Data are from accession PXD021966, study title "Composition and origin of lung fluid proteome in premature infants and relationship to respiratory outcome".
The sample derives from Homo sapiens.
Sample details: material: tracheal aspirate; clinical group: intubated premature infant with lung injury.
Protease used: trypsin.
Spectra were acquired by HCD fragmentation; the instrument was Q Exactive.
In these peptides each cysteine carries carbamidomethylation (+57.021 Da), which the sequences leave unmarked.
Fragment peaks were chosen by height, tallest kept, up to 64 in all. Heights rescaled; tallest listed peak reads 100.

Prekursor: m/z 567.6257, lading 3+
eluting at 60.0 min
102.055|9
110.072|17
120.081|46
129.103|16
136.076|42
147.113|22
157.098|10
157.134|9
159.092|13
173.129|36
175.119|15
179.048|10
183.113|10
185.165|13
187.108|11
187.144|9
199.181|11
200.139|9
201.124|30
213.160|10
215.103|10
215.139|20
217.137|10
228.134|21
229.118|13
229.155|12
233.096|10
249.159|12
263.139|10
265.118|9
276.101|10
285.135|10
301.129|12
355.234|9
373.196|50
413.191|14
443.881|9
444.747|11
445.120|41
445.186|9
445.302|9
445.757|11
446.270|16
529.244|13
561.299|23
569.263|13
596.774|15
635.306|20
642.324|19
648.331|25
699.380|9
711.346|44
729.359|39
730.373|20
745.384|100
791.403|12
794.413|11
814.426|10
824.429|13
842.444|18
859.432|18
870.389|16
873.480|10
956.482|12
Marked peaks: 175.119 (y(1) +R), 561.299 (y(5)), 648.331 (y(6) +S), 745.384 (y(7) +P), 373.196 (y(7)^2), 859.432 (y(8) +N), 301.129 (b(2) +HY), 529.244 (b(4) +LD), 642.324 (b(5) +L), 729.359 (b(6) +S), 842.444 (b(7) +L), 956.482 (b(8) +N), 711.346 (b(6)-H2O), 824.429 (b(7)-H2O), 173.129 (internal-LS-CO), 183.113 (internal-LS-H2O), 200.139 (internal-LN-CO), 201.124 (internal-LS), 228.134 (internal-LN), 229.118 (internal-LD), 102.055 (imm E), 110.072 (imm H), 136.076 (imm Y)
Potential peptides:
1. HYLDLSLNPSGEVTR, probability 0.99
Mods: none
Formula: C74H117N21O25
Calculated monoisotopic mass: 1699.8529 Da
Precursor mass error: +1.4 ppm
Share of listed intensity explained: 51%
Bonds covered: 9 of 14
Protein: CD166 antigen (ALCAM, Q13740)
Protein positions: 330-344
Species: Homo sapiens
Neutral mass: 1699.855 Da
Order not shown by the fragments: H1-Y2, L3-D4, G11-T14